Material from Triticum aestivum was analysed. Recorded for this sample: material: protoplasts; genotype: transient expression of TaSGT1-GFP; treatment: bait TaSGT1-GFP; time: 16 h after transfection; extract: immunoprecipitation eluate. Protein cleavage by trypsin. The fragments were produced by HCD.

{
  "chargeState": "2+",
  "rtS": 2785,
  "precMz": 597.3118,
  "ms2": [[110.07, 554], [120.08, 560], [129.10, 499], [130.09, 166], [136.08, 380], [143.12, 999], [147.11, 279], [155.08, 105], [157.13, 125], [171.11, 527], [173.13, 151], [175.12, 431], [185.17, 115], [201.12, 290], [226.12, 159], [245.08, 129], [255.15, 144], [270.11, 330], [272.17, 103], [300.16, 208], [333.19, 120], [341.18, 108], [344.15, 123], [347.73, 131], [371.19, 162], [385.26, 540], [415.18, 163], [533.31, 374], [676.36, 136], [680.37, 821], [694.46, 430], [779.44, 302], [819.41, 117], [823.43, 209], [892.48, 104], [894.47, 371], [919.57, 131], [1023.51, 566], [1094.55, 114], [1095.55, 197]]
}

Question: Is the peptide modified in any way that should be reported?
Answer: No reportable modification.

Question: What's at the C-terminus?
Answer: Arginine [R].

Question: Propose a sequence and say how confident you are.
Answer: AVEDVFSITGR [very strong, 99%]

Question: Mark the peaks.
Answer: 120.08 [imm(F)], 143.12 [a2], 171.11 [b2], 173.13 [SI-CO internal], 175.12 [y1], 201.12 [SI internal], 245.08 [ED internal], 300.16 [b3], 333.19 [y3], 344.15 [VED internal], 415.18 [b4], 533.31 [y5], 680.37 [y6], 779.44 [y7], 894.47 [y8], 1023.51 [y9]

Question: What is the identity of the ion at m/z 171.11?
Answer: At m/z 171.11: b2, corresponding to the first 2 residues (AV), charge 1+.

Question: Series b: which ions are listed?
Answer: b2, b3 and b4.

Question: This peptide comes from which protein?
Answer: Elongation factor Tu (CFC21_092695, A0A9R1LJ63), residues 285 to 295 (not unique: other genes encoding it, 2).

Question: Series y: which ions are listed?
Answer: y1, y3, y5, y6, y7, y8 and y9.